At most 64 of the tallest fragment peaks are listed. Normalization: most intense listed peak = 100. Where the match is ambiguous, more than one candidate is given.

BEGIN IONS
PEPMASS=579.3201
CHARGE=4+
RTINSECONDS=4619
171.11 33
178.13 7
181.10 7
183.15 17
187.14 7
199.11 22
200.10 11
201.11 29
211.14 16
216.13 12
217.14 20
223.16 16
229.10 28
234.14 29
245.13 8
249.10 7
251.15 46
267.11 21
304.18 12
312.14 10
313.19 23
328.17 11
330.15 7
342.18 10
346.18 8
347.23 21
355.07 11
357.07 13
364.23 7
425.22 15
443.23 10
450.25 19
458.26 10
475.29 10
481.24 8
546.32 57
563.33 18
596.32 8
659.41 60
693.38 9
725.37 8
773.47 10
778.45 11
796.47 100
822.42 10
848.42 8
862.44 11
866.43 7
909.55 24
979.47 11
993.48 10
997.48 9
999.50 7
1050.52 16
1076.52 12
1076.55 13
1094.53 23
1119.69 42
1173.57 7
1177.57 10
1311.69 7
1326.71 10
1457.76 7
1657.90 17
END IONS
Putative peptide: TPMLTLHEGNTPLIHLAQLSK (99%)
PTMs: none | Molecular formula: C103H172N28O30S | Theoretical neutral mass: 2313.2515 Da | Mass error: -0.1 ppm | Backbone bonds with an ion: 13 of 20 | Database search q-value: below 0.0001 | Order not fixed by the main ion series: T1-P2, T5-L6, H7-N10, P12-L13, S20-K21
Identified fragments: y2 +SK = 234.14, y3 +L = 347.23, y4 +Q = 475.29, y5 +A = 546.32, y6 +L = 659.41, y7 +H = 796.47, y8 +I = 909.55, y10 +PL = 1119.69, y15 = 1657.90, b2 +TP = 199.11, b3 +M = 330.15, b4 +L = 443.23, b10 = 1094.53, y2-18 = 216.13, y4-17 = 458.26, y7-18 = 778.45, b2-18 = 181.10, b3-18 = 312.14, b4-18 = 425.22, b10-18 = 1076.52, b11-18 = 1177.57, a2 = 171.11, PL-28 internal = 183.15, AQ internal = 200.10, PM-28 internal = 201.11, PL internal = 211.14, ML-28 internal = 217.14, LH-28 internal = 223.16, PM internal = 229.10, ML internal = 245.13, HE-18 internal = 249.10, LH internal = 251.15, HE internal = 267.11, LAQ internal = 313.19, MLT-18 internal = 328.17, PML internal = 342.18, MLT internal = 346.18, LIH internal = 364.23, HLAQ internal = 450.25, TLHE internal = 481.24, PMLTLH internal = 693.38

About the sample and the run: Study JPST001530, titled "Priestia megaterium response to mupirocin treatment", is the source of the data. Organism: Priestia megaterium NBRC 15308 = ATCC 14581. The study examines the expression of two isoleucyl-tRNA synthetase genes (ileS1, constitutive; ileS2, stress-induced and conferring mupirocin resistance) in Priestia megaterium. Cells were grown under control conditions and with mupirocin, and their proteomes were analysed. Recorded for this sample: strain: NBRC 15308 (ATCC 14581). For digestion, trypsin was used. Acquisition was done on Q Exactive.